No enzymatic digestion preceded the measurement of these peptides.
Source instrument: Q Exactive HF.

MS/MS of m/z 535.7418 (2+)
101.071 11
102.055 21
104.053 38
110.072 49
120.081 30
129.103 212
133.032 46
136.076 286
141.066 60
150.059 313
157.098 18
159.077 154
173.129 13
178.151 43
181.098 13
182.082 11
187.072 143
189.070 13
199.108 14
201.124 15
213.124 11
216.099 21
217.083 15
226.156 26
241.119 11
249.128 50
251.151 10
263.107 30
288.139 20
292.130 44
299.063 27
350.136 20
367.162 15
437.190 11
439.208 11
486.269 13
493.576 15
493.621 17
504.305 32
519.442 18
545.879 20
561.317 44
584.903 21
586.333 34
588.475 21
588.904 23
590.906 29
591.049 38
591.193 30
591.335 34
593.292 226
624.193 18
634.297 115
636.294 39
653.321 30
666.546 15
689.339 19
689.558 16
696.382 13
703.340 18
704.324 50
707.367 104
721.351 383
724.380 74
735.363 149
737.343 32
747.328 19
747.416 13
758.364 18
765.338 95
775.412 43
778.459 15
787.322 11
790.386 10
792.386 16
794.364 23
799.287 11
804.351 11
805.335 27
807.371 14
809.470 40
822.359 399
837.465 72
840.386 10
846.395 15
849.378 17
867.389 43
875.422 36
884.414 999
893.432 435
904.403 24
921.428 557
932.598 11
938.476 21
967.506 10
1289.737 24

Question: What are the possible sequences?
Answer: GEYQRMGVM
Probability correct: 0.99

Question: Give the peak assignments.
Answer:
101.071  imm(Q)
102.055  imm(E)
104.053  imm(M)
129.103  internal GV-CO
136.076  imm(Y)
150.059  y1
157.098  internal GV
159.077  a2
187.072  b2
189.070  internal MG
249.128  y2
288.139  y3-H2O
292.130  internal YQ
350.136  b3
437.190  y4
593.292  y5
634.297  b5
704.324  y6-NH3
721.351  y6
737.343  a6
747.328  b6-H2O
765.338  b6
794.364  a7
804.351  b7-H2O
805.335  b7-NH3
822.359  b7
867.389  y7-NH3
884.414  y7
893.432  a8
904.403  b8-NH3
921.428  b8

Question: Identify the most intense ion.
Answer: The ion y7 gives the peak at m/z 884.414; it corresponds to the last 7 residues (YQRMGVM), charge 1+.

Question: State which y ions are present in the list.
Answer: y1, y2, y4, y5, y6 and y7.

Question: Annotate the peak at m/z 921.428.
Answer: It is b8 at m/z 921.428: the first 8 residues (GEYQRMGV), charge 1+.